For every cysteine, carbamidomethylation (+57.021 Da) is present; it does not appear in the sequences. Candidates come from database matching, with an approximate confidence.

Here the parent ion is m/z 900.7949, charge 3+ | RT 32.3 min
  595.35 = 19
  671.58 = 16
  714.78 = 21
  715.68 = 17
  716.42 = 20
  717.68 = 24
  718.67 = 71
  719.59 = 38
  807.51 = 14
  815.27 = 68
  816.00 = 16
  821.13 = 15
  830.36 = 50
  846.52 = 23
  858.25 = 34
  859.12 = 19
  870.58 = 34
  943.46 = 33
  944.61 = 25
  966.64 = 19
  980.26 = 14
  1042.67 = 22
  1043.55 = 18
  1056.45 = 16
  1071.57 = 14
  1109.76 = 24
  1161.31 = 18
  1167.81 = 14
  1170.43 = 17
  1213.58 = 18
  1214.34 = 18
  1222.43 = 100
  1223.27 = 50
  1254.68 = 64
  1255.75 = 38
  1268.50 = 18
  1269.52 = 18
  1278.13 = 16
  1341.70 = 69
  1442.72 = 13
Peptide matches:
1. EKPKCVEISCKSPDVINGSPISQK [0.99]
Calculated mass: 2699.3622 Da
Precursor error: +0.2 ppm
Share of listed intensity explained: 60%
Bonds covered: 12 of 23
Organism: Homo sapiens
Marked peaks: {"716.42": "y(7)", "830.36": "y(8)", "943.46": "y(9)", "1042.67": "y(10)", "1254.68": "y(12)", "1341.70": "y(13)", "671.58": "y(13)++", "980.26": "y(18)++", "1109.76": "y(20)++", "1222.43": "y(22)++", "1071.57": "b(9)", "1170.43": "b(21)++", "1278.13": "b(23)++", "821.13": "b(14)-H2O++", "870.58": "b(15)-H2O++", "1161.31": "b(21)-H2O++", "815.27": "y(15)++ or y(22)+++", "1213.58": "b(10)-H2O or b(22)++", "944.61": "y(9) iso1", "1043.55": "y(10) iso1", "1255.75": "y(12) iso1"}

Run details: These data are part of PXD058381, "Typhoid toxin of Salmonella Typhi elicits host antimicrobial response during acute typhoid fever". Sample source (organism): Homo sapiens. Experimental condition: material: blood plasma, immunodepleted of 14 abundant proteins. Digestion: trypsin. Recorded with CID fragmentation (instrument: LTQ Orbitrap Elite). Fragment tolerance: 0.5 m/z.